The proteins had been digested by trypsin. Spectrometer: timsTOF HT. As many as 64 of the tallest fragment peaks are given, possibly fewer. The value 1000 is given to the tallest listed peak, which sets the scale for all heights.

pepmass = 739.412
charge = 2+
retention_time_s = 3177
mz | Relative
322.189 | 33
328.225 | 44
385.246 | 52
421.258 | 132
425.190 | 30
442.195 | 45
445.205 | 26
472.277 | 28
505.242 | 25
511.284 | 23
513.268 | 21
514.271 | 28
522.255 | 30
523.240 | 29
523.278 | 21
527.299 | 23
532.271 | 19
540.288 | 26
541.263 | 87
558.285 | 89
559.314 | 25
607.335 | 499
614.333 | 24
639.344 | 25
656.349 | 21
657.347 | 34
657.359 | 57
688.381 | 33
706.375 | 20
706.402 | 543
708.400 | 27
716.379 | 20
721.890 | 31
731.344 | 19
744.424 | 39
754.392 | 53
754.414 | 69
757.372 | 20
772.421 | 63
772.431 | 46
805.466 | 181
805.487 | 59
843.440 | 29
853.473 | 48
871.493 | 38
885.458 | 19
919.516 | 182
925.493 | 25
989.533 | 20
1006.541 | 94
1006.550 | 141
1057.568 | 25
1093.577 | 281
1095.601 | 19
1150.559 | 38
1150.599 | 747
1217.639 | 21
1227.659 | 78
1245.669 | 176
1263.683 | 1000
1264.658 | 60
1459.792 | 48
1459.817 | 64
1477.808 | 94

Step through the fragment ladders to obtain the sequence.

Charge 2+ and m/z 739.412 put the neutral mass of the precursor at 1476.809 Da.

From the C-terminus, the y series, with water plus one proton (19.018) as its origin:
y2 322.189: +303.171 = perhaps F + R (order unknown)
y3 421.258: +99.069 = V
y4 607.335: +186.077 = W
y5 706.402: +99.067 = V
y6 805.466: +99.064 = V
y7 919.516: +114.050 = N
y8 1006.550: +87.034 = S
y9 1093.577: +87.027 = S
y10 1150.599: +57.022 = G
y11 1263.683: +113.084 = L/I
Mass difference, last y ion to MH+: 214.13 = perhaps L/I + T (order unknown)

Starting from a proton (1.007), the b series reads from the N-terminus:
b? 328.225: +327.218 = an unresolved gap
b? 385.246: +57.021 = G
b? 472.277: +87.031 = S
b? 559.314: +87.037 = S
b? 772.421: +213.107 = perhaps G + R, or N + V (order unknown)
b? 871.493: +99.072 = V
b? 1057.568: +186.075 = W
From the final b ion to the full peptide (MH+, water subtracted): 402.24 = an unresolved gap

The steps fix (214.13 Da)LGSSNVVWV(303.171 Da), where a mass stands for residues that they leave open. Any L could be I.

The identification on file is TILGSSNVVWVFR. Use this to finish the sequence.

214.13 Da is TI, whose residues add up to 214.132.
303.171 Da is FR, whose residues add up to 303.170.
The whole peptide comes to 1476.809 Da, against 1476.809 measured.

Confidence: 0.99
Annotation:
322.189  y2
421.258  y3
607.335  y4
706.402  y5
805.466  y6
919.516  y7
1006.550  y8
1093.577  y9
1150.599  y10
1263.683  y11
328.225  b3
385.246  b4
472.277  b5
559.314  b6
772.421  b8
871.493  b9
1057.568  b10
989.533  y8-NH3
1245.669  y11-H2O
754.414  b8-H2O
853.473  b9-H2O
744.424  a8